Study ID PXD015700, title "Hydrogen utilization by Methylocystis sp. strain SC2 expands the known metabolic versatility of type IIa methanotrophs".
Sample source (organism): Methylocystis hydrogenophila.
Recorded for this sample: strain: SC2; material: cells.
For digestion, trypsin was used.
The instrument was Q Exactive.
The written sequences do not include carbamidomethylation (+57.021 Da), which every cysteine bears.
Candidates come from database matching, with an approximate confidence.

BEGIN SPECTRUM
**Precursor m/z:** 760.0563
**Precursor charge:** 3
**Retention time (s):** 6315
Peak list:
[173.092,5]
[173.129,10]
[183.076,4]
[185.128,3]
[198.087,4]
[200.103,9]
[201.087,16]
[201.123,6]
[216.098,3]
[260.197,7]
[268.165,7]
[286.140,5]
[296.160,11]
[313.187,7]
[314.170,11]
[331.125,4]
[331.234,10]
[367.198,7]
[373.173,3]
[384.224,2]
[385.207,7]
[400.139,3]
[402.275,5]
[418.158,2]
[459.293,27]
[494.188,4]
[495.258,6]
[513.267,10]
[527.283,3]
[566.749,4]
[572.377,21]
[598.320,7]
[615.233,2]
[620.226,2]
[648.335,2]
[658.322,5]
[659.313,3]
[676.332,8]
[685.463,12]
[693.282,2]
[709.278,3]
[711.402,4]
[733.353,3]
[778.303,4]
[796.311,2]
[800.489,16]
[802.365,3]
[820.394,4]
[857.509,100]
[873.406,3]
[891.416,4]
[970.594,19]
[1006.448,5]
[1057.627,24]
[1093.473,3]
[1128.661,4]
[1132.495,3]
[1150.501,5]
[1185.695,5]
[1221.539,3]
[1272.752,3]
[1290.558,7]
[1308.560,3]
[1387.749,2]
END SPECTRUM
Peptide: EAIAQYGSADSGASLGDILGAALK
Probability correct: 0.99
Runners-up: none
Modifications: none
Chemical formula: C98H160N26O36
Precursor mass error: -0.8 ppm
Matched intensity: 88%
Cleavages seen: 20 of 23
Precursor neutral mass: 2277.147 Da
Peak labels: y9 at 857.509 | y5 at 459.293 | y11 at 1057.627 | y6 at 572.377 | y10 at 970.594 | y8 at 800.489 | b2 at 201.087 | y7 at 685.463 | b3-H2O at 296.160 | b3 at 314.170 | internal SL-CO at 173.129 | b5 at 513.267 | y3 at 331.234 | internal AQ at 200.103 | b6 at 676.332 | b14-H2O at 1290.558 | internal IAQ at 313.187 | b4-H2O at 367.198 | y2 at 260.197 | b4 at 385.207 | b5-H2O at 495.258 | internal SL at 201.123 | y4 at 402.275 | b6-H2O at 658.322 | b10 at 1006.448 | b12 at 1150.501 | a2 at 173.092 | y13 at 1185.695 | internal LGD at 286.140 | y12 at 1128.661 | b2-H2O at 183.076 | internal GSA-H2O at 198.087 | b9 at 891.416 | internal GSAD at 331.125 | b14 at 1308.560 | internal SLGD at 373.173 | b13 at 1221.539 | b12-H2O at 1132.495 | internal AI at 185.128 | b11 at 1093.473 | b9-H2O at 873.406 | b7 at 733.353 | internal GSA at 216.098 | y15 at 1387.749 | internal AIAQ at 384.224 | a6 at 648.335